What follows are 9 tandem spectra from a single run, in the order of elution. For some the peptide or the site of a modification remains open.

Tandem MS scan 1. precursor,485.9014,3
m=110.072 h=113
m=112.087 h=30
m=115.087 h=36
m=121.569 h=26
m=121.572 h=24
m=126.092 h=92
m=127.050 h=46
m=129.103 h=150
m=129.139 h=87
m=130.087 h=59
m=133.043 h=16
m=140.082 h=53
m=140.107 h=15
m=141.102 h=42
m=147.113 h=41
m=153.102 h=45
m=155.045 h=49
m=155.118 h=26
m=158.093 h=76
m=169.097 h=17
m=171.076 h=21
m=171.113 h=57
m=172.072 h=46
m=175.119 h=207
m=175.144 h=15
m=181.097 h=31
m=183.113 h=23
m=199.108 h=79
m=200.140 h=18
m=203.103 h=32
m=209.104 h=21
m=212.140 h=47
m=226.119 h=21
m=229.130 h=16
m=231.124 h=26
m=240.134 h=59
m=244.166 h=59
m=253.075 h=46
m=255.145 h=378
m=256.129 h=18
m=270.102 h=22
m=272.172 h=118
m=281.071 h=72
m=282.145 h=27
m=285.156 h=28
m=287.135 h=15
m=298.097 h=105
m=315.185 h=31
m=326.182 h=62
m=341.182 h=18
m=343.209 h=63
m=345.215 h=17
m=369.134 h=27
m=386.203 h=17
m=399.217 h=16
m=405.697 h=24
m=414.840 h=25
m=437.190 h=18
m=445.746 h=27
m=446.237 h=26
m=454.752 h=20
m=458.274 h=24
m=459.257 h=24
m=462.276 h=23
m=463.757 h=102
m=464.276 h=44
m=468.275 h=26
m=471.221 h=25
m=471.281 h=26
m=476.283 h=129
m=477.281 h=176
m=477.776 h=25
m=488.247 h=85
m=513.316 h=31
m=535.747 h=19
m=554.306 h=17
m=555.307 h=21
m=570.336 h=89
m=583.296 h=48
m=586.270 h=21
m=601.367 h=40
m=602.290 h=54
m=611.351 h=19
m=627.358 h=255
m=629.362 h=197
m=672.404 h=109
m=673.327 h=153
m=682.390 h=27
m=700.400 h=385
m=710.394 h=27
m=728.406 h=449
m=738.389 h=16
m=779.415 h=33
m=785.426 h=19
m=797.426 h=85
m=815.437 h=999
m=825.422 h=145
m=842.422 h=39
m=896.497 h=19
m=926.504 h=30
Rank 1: GNLTEDDKHNNAK
Posterior probability: 0.90
Lower-ranked matches: none in contention
Assignments: 147.11 y1 | 446.24 y4 | 583.30 y5 | 471.22 y8++ | 535.75 y9++ | 586.27 y10++ | 172.07 b2 | 285.16 b3 | 386.20 b4 | 129.10 y1-H2O | 130.09 y1-NH3 | 200.14 y2-H2O | 155.05 b2-NH3 | 110.07 immonium H

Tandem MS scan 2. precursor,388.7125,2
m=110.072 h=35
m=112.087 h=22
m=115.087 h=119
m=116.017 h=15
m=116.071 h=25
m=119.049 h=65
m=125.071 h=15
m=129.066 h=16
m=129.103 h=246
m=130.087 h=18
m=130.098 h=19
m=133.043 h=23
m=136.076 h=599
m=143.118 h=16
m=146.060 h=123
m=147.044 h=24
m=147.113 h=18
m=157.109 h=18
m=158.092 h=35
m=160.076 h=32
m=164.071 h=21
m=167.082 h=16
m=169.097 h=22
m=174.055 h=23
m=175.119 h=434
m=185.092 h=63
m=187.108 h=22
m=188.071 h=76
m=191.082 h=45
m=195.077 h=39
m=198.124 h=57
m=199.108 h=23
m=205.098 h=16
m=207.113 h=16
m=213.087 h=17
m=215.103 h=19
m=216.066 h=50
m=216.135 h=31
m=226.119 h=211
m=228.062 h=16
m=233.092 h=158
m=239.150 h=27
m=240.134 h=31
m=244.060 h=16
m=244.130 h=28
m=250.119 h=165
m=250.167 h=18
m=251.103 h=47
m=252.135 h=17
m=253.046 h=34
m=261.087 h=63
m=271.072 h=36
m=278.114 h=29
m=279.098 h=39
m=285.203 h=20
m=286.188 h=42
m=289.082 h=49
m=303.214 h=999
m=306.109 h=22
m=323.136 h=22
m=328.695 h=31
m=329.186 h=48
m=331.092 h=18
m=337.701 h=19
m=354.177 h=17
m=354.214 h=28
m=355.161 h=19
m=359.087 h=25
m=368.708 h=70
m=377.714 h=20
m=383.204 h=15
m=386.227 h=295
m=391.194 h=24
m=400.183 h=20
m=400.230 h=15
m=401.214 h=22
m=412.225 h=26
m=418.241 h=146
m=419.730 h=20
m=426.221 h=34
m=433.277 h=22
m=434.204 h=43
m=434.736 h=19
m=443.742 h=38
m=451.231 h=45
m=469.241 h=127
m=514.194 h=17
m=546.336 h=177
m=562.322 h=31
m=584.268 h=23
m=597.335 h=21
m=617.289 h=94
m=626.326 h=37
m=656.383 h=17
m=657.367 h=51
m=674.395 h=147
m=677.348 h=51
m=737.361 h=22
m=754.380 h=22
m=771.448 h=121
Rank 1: VDEASKK
Posterior probability: 0.45
Lower-ranked matches: none in contention
Assignments: 147.11 y1 | 433.28 y4 | 562.32 y5 | 677.35 y6 | 215.10 b2 | 129.10 y1-H2O | 130.09 y1-NH3 | 187.11 a2

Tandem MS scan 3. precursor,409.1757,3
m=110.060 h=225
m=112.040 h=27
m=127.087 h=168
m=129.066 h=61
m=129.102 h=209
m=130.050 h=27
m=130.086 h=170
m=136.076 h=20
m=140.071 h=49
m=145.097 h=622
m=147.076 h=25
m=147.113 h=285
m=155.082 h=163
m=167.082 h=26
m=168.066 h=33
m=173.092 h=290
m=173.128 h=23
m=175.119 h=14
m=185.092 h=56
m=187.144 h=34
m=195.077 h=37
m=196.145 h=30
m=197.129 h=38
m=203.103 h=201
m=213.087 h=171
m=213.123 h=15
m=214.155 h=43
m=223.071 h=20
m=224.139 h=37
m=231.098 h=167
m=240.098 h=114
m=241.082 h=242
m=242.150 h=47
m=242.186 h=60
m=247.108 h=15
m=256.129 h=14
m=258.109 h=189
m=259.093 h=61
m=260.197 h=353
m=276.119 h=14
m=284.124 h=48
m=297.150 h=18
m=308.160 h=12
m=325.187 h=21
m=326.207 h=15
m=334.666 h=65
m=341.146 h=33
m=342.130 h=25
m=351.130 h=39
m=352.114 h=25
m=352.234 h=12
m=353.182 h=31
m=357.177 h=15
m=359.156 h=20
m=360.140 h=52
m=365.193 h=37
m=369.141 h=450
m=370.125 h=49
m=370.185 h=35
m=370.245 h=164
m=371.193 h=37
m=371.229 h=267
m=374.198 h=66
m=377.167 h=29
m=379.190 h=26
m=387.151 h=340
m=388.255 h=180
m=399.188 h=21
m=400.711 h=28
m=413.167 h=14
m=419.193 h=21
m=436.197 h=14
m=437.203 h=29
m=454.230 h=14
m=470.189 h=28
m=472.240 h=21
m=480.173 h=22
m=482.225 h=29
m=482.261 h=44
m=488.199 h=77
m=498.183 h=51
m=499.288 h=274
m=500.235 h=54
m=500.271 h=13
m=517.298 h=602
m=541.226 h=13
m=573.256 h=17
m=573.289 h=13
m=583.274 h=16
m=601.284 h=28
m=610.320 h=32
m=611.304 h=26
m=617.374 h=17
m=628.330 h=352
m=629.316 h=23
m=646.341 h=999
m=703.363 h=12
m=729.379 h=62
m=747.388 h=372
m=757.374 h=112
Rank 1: unassigned

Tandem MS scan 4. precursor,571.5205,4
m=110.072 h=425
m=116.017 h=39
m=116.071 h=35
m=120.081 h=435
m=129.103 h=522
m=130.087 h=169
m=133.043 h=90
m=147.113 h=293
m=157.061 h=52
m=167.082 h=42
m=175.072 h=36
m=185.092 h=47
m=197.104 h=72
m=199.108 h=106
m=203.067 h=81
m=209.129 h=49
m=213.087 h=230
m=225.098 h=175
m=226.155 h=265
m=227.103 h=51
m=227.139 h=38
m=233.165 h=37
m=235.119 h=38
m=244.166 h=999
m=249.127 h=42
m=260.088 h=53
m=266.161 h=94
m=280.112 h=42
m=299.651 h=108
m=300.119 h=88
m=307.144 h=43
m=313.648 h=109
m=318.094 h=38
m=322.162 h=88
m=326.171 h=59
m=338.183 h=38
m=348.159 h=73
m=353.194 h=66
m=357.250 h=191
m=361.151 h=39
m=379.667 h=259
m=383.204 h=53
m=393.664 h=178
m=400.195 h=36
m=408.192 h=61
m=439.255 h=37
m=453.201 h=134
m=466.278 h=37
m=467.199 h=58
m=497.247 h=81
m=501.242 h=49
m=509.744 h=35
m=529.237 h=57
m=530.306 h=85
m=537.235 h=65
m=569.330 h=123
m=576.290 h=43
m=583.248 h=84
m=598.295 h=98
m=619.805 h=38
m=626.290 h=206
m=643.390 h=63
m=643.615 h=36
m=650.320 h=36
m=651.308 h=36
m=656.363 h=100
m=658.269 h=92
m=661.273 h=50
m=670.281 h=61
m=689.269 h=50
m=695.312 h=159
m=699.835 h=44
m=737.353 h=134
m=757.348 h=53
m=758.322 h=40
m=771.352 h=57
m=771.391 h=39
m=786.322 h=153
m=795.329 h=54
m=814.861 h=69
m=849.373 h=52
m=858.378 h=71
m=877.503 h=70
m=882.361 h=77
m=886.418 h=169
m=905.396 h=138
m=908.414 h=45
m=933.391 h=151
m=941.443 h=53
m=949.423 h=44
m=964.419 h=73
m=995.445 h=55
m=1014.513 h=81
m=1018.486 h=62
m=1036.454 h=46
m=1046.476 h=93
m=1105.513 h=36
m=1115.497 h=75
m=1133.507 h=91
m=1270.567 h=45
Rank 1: not identified

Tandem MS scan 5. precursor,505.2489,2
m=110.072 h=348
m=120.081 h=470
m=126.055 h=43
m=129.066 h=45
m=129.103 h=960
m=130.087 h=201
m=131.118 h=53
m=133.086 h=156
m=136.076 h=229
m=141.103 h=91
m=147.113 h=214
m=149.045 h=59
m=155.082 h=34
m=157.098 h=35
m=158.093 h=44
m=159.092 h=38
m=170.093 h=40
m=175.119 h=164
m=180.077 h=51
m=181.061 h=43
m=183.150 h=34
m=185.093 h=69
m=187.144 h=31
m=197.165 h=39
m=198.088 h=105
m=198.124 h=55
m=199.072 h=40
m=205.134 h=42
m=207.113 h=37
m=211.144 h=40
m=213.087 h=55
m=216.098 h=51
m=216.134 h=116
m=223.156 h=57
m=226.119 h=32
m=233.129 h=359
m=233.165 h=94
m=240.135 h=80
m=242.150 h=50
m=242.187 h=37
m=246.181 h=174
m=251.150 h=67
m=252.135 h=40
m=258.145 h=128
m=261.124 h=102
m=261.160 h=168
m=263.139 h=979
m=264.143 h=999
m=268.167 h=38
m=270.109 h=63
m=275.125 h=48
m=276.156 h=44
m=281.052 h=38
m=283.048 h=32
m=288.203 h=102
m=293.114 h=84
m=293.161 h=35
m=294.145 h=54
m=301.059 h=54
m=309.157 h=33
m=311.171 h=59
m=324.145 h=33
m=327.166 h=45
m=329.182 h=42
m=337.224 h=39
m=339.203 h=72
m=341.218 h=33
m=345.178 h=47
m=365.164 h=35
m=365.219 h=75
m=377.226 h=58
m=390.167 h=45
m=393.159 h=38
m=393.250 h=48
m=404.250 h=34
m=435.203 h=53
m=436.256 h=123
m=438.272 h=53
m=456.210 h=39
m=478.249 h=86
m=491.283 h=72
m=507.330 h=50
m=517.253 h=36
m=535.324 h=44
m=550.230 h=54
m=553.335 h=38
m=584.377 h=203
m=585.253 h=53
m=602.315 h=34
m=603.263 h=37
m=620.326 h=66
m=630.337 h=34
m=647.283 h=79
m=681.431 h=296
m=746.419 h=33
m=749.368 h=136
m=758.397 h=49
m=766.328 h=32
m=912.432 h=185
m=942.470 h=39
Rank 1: PYEESKEK
Posterior probability: 0.98
Lower-ranked matches: none in contention
Assignments: 147.11 y1 | 276.16 y2 | 404.25 y3 | 491.28 y4 | 620.33 y5 | 749.37 y6 | 912.43 y7 | 261.12 b2 | 390.17 b3 | 129.10 y1-H2O | 130.09 y1-NH3 | 258.15 y2-H2O | 602.32 y5-H2O | 233.13 a2 | 136.08 immonium Y

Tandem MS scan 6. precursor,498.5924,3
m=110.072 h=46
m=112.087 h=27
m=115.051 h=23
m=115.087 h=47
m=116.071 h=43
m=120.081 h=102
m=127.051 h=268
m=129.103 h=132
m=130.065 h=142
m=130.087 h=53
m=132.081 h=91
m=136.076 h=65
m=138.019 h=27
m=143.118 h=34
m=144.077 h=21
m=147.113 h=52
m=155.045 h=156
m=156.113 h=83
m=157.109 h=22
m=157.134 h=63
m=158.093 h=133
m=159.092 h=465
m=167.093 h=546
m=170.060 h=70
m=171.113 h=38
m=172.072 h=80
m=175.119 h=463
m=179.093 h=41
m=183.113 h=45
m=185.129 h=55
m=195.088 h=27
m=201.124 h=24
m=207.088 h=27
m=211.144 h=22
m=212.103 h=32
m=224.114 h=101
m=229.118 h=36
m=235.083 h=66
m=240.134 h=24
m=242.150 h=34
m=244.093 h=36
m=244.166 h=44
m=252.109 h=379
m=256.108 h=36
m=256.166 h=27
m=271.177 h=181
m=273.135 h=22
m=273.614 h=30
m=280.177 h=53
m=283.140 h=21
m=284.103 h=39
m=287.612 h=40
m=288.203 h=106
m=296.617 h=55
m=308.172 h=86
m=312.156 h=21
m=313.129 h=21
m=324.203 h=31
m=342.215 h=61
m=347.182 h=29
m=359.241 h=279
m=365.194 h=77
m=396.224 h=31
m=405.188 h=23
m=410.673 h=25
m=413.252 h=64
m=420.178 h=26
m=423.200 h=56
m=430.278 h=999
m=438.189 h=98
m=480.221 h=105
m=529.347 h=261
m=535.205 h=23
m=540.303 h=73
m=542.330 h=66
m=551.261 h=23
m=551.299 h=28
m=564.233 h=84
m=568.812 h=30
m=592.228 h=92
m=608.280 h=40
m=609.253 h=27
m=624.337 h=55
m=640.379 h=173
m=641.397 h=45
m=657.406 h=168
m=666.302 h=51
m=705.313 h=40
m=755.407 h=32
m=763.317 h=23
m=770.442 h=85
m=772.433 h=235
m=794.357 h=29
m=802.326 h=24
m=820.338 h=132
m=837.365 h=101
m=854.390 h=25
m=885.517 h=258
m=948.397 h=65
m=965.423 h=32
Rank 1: GNWGH[Carbamidomethyl]LDQVAALR
Posterior probability: 0.90
Lower-ranked matches: none in contention
Assignments: 175.12 y1 | 288.20 y2 | 359.24 y3 | 430.28 y4 | 529.35 y5 | 657.41 y6 | 772.43 y7 | 885.52 y8 | 540.30 y9++ | 568.81 y10++ | 172.07 b2 | 609.25 b5 | 837.37 b7 | 965.42 b8 | 157.11 y1-H2O | 158.09 y1-NH3 | 271.18 y2-NH3 | 342.22 y3-NH3 | 413.25 y4-NH3 | 640.38 y6-NH3 | 755.41 y7-NH3 | 155.05 b2-NH3 | 592.23 b5-NH3 | 296.62 b5-NH3++ | 705.31 b6-NH3 | 820.34 b7-NH3 | 410.67 b7-NH3++ | 948.40 b8-NH3 | 144.08 a2 | 143.12 int. VA-CO | 157.13 int. AL-CO | 171.11 int. VA | 185.13 int. AL | 201.12 int. LD-CO | 224.11 int. GH[Carbamidomethyl]-CO | 229.12 int. LD | 242.15 int. VAA | 244.09 int. DQ | 252.11 int. GH[Carbamidomethyl] | 256.17 int. AAL | 280.18 int. H[Carbamidomethyl]L-CO | 308.17 int. H[Carbamidomethyl]L | 365.19 int. GH[Carbamidomethyl]L | 423.20 int. H[Carbamidomethyl]LD | 438.19 int. WGH[Carbamidomethyl] | 480.22 int. GH[Carbamidomethyl]LD | 551.26 int. H[Carbamidomethyl]LDQ | 110.07 immonium H | 112.09 immonium R-NH3 | 159.09 immonium W

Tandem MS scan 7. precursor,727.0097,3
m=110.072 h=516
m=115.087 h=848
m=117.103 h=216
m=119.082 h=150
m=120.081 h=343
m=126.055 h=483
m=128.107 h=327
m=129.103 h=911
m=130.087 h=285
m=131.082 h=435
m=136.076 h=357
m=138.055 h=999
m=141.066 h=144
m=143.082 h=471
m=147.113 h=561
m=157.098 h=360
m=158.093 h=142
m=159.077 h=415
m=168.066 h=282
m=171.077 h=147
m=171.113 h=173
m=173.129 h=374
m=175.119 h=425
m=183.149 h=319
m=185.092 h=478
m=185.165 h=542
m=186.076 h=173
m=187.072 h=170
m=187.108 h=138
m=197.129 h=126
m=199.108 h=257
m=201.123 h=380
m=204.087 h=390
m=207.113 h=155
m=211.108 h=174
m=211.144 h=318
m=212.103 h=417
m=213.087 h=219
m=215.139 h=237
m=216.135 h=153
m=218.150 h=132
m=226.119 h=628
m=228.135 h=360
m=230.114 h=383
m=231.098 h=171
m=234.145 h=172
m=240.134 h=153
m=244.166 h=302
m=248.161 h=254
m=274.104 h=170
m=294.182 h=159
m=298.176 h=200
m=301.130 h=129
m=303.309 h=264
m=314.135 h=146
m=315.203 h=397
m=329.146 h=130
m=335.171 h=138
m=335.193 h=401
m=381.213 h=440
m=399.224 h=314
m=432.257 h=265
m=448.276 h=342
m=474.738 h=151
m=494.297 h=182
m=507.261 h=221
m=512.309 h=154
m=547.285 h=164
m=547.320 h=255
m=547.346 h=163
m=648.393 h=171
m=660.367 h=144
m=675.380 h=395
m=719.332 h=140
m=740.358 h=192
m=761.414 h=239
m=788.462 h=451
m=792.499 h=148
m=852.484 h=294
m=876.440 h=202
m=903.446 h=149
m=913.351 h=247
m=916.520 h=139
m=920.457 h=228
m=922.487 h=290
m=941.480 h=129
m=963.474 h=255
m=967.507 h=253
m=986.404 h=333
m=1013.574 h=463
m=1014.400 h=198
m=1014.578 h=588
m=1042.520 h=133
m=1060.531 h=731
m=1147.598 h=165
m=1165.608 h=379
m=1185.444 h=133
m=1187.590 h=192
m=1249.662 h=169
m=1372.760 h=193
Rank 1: AASADSTTEGTPTDGFTVLSTK with a sodium ion in place of a proton (+21.982 Da) (unlocalised)
Posterior probability: 0.90
Lower-ranked matches: none in contention
Assignments: 147.11 y1 | 248.16 y2 | 335.19 y3 | 448.28 y4 | 547.35 y5 | 648.39 y6 | 852.48 y8 | 967.51 y9 | 1165.61 y11 | 143.08 b2 | 230.11 b3 | 913.35 b10 | 1014.40 b11 | 129.10 y1-H2O | 130.09 y1-NH3 | 1147.60 y11-H2O | 212.10 b3-H2O | 115.09 a2 | 986.40 a11 | 274.10 int. TDG | 314.14 int. PTD | 120.08 immonium F

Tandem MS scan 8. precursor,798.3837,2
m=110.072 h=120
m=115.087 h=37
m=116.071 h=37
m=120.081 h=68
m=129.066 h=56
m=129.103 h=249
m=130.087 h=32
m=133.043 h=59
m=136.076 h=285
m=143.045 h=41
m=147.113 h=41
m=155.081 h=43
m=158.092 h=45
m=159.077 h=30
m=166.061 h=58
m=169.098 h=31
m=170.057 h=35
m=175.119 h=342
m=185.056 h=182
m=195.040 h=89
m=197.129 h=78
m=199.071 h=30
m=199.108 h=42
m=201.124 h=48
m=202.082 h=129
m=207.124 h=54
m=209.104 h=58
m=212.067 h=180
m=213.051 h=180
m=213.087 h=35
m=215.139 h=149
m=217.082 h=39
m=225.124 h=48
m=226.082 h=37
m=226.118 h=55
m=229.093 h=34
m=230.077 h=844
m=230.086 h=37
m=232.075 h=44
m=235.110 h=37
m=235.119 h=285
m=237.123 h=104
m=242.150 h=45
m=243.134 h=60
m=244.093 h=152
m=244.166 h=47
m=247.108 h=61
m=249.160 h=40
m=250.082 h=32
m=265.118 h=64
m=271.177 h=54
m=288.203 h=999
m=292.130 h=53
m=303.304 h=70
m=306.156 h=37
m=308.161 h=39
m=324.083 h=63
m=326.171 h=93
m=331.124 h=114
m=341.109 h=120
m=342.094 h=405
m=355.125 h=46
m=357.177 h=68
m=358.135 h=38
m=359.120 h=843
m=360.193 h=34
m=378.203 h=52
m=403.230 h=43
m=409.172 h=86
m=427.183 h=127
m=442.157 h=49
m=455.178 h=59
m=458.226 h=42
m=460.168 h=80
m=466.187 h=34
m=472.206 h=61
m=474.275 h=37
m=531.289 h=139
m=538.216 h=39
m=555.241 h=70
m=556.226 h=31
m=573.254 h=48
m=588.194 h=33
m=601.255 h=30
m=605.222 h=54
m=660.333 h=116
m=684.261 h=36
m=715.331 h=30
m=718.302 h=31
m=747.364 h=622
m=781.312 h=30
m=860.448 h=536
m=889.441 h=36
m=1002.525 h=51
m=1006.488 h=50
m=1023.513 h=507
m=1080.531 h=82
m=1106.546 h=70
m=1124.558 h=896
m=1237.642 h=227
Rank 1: NN[Deamidated]EITYLSEQDLR
Posterior probability: 0.85
Lower-ranked matches: N[Deamidated]NEITYLSEQDLR (0.15)
Assignments, assuming the first: 175.12 y1 | 288.20 y2 | 403.23 y3 | 531.29 y4 | 660.33 y5 | 747.36 y6 | 860.45 y7 | 1023.51 y8 | 1124.56 y9 | 1237.64 y10 | 230.08 b2 | 359.12 b3 | 472.21 b4 | 573.25 b5 | 158.09 y1-NH3 | 271.18 y2-NH3 | 1006.49 y8-NH3 | 1106.55 y9-H2O | 212.07 b2-H2O | 213.05 b2-NH3 | 341.11 b3-H2O | 342.09 b3-NH3 | 455.18 b4-NH3 | 555.24 b5-H2O | 556.23 b5-NH3 | 718.30 b6-H2O | 202.08 a2 | 331.12 a3 | 197.13 int. IT-H2O | 199.07 int. SE-H2O | 201.12 int. LS | 215.14 int. IT | 217.08 int. SE | 225.12 int. EI-H2O | 237.12 int. TY-CO | 243.13 int. EI | 244.09 int. QD | 247.11 int. TY-H2O | 265.12 int. TY | 357.18 int. QDL | 360.19 int. ITY-H2O | 378.20 int. ITY | 458.23 int. LSEQ | 460.17 int. SEQD | 136.08 immonium Y

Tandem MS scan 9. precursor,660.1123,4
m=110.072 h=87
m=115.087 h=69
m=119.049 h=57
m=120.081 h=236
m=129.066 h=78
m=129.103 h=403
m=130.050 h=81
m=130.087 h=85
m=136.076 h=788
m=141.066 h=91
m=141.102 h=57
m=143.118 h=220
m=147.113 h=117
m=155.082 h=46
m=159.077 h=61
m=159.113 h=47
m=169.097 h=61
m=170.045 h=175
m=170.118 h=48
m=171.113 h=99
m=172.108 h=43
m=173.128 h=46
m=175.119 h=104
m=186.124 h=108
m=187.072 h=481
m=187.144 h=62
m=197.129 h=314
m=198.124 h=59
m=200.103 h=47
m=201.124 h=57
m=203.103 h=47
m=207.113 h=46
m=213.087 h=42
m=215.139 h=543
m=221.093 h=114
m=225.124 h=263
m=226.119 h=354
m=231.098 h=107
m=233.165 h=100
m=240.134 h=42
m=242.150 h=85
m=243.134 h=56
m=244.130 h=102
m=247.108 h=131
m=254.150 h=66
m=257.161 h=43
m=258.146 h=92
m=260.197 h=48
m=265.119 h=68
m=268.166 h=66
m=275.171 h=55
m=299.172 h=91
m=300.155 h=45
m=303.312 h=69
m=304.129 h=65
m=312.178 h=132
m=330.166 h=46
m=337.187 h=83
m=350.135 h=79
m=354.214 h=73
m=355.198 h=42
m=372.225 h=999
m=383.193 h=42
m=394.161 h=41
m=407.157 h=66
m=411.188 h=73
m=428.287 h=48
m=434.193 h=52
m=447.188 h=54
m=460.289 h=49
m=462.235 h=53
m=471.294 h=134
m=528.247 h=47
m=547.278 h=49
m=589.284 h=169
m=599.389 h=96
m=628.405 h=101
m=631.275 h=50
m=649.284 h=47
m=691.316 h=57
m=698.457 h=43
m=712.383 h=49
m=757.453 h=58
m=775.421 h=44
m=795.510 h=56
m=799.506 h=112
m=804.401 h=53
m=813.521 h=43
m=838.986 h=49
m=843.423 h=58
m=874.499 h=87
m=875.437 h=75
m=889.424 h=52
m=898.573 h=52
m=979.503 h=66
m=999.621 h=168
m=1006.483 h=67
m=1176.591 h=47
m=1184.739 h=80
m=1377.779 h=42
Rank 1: ELGEYGLQAYTEVK[Carbamidomethyl]TVTVKVPQK
Posterior probability: 0.90
Lower-ranked matches: none in contention
Assignments: 147.11 y1 | 275.17 y2 | 372.23 y3 | 471.29 y4 | 599.39 y5 | 698.46 y6 | 799.51 y7 | 898.57 y8 | 999.62 y9 | 1184.74 y10 | 757.45 y13++ | 838.99 y14++ | 874.50 y15++ | 243.13 b2 | 300.16 b3 | 649.28 b6 | 129.10 y1-H2O | 130.09 y1-NH3 | 257.16 y2-H2O | 258.15 y2-NH3 | 354.21 y3-H2O | 355.20 y3-NH3 | 225.12 b2-H2O | 411.19 b4-H2O | 631.28 b6-H2O | 215.14 a2 | 299.17 int. GLQ | 330.17 int. TEV | 350.14 int. GEY | 394.16 int. YTE | 407.16 int. GEYG | 428.29 int. VTVK | 462.24 int. YGLQ | 136.08 immonium Y

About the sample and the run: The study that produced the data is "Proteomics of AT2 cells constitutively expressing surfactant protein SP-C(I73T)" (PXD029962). The sample under study is from Mus musculus. Sample conditions: strain: C57BL/6J; material: isolated lung alveolar type 2 cells; genotype: wild type (WT/CreERT). Digestion enzyme: trypsin. Instrument and fragmentation method: Q Exactive HF, HCD.